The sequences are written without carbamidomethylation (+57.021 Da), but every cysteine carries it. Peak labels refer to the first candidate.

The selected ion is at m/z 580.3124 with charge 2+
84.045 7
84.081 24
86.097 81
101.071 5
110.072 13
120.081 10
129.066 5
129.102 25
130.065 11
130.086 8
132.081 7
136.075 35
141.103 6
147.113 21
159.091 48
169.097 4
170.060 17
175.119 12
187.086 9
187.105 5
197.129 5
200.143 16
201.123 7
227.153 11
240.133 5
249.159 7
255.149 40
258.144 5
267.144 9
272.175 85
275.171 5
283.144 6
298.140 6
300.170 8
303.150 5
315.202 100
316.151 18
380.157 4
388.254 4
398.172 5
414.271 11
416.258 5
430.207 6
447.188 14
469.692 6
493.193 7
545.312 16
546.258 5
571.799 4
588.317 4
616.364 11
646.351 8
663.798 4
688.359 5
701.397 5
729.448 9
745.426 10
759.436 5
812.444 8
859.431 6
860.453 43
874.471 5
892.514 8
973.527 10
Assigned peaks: 84.081 K-NH3 immonium; 86.097 L/I immonium; 129.102 y1-H2O; 130.086 y1-NH3; 141.103 PA-CO internal; 147.113 y1; 159.091 W immonium; 169.097 PA internal; 197.129 VP internal; 201.123 y2-NH3; 272.175 a2; 298.140 IDS-H2O internal; 300.170 b2; 315.202 y3; 316.151 IDS internal; 414.271 y4; 447.188 DSIM internal; 545.312 y5; 571.799 precursor-NH3++; 745.426 y7; 860.453 y8
Putative peptide: WIDSIMVPAK, secure, 99%
Theoretical neutral mass: 1158.6107 Da
Precursor error: -0.4 ppm
Species: Bacillus atrophaeus
Observed mass: 1158.610 Da
Residues the ladder does not order: W1-I2, S4-I5, P8-A9

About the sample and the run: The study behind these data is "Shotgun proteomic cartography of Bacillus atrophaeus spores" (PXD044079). Sample organism: Bacillus atrophaeus ATCC 9372. The sample: strain: ATCC 9372; material: spores; extract: SDS-PAGE single band, trypsin digest. Proteins were subjected to digestion with trypsin. MS instrument: Q Exactive HF.